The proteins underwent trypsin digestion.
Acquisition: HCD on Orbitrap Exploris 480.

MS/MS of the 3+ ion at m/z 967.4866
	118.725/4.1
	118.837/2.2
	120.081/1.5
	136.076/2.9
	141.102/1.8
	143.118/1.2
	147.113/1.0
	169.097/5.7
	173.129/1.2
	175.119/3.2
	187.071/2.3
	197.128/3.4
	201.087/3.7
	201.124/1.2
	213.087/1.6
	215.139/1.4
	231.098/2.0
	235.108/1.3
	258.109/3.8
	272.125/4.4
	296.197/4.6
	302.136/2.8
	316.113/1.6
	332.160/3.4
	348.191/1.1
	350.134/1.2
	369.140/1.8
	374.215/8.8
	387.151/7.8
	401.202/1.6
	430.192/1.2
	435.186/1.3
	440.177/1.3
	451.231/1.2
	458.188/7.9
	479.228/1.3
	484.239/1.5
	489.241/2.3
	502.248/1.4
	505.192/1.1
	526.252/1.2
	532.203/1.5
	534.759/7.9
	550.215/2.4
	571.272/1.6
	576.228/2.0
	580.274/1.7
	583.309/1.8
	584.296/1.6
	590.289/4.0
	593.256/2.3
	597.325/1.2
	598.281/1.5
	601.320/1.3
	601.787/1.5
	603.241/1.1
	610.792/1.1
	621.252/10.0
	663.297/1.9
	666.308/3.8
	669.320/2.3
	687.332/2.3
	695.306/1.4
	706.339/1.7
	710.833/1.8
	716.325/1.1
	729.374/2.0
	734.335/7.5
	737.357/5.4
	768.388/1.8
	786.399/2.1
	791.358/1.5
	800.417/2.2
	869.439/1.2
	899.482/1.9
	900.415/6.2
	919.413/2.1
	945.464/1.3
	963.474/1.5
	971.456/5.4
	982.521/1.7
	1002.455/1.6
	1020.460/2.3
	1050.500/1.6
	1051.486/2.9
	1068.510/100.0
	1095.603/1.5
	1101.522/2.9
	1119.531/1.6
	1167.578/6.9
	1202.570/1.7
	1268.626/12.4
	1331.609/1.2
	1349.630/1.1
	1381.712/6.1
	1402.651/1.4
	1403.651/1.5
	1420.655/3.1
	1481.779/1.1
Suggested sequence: ADAEAYLGQTVTEAVITVPAYFTDAQR
Chance of being right: 99%
Alternatives: none close
Modifications: none | Molecular formula: C129H198N32O44 | Monoisotopic mass: 2899.4240 Da | Precursor mass error: +4.8 ppm | Intensity explained: 81% | Cleavages seen: 23 of 26 | Stretches of unproven order: A1-D2, T12-E13, A25-Q26
Peaks accounted for: F immonium at 120.081, Y immonium at 136.076, internal-PA-CO at 141.102, internal-PA at 169.097, internal-TV-CO at 173.129, y1 at 175.119, b2 at 187.071, internal-VP at 197.128, internal-AE at 201.087, internal-TV at 201.124, internal-TE-H2O at 213.087, internal-IT at 215.139, internal-TE at 231.098, internal-AY at 235.108, b3 at 258.109, internal-AEA at 272.125, internal-TEA at 302.136, internal-DAE at 316.113, internal-PAY at 332.160, internal-AYL at 348.191, b4-H2O at 369.140, y3 at 374.215, b4 at 387.151, internal-VTEA at 401.202, a5 at 430.192, internal-AEAY at 435.186, b5-H2O at 440.177, b5 at 458.188, internal-PAYF at 479.228, y4 at 489.241, y9++ at 534.759, internal-PAYFT at 580.274, y10++ at 584.296, y5 at 590.289, a6 at 593.256, b6-H2O at 603.241, b6 at 621.252, internal-PAYFTD at 695.306, a7 at 706.339, b7-H2O at 716.325, b7 at 734.335, y6 at 737.357, b8 at 791.358, y7 at 900.415, b9 at 919.413, y8 at 971.456, b10-H2O at 1002.455, b10 at 1020.460, y9-H2O at 1050.500, y9-NH3 at 1051.486, y9 at 1068.510, b11-H2O at 1101.522, b11 at 1119.531, y10 at 1167.578, b12-H2O at 1202.570, y11 at 1268.626, b13-H2O at 1331.609, b13 at 1349.630, y12 at 1381.712, b14-H2O at 1402.651, b14-H2O 13C at 1403.651, b14 at 1420.655